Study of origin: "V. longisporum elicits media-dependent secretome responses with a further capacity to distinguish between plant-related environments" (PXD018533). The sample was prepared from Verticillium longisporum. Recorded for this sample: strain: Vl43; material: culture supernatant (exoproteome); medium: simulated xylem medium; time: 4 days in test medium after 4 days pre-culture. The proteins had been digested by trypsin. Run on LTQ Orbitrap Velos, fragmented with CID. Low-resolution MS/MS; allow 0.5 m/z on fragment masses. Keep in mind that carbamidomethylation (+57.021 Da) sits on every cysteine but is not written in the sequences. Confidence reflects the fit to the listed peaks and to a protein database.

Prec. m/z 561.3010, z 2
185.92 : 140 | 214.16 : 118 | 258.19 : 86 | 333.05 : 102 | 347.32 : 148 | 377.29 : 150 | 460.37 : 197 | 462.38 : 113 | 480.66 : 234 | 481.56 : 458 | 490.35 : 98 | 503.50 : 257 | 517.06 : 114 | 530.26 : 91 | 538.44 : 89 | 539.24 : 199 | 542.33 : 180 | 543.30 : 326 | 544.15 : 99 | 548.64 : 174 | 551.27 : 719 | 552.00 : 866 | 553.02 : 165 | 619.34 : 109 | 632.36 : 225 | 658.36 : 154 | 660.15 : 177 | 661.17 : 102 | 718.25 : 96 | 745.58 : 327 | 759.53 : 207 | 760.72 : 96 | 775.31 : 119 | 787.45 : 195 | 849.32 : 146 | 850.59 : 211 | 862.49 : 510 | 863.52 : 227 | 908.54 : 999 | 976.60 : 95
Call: NVYIEGVTAR
Certainty: 99%
Modified residues: none
Calculated mass: 1120.5877 Da
Error: -0.2 ppm
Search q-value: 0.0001
Precursor neutral mass: 1120.587 Da
Fragment assignments: 214.16: b2; 347.32: y3; 377.29: b3; 462.38: a4; 490.35: b4; 503.50: y5; 552.00: p-H2O^2; 619.34: b5; 632.36: y6; 658.36: b6-H2O; 745.58: y7; 775.31: b7; 908.54: y8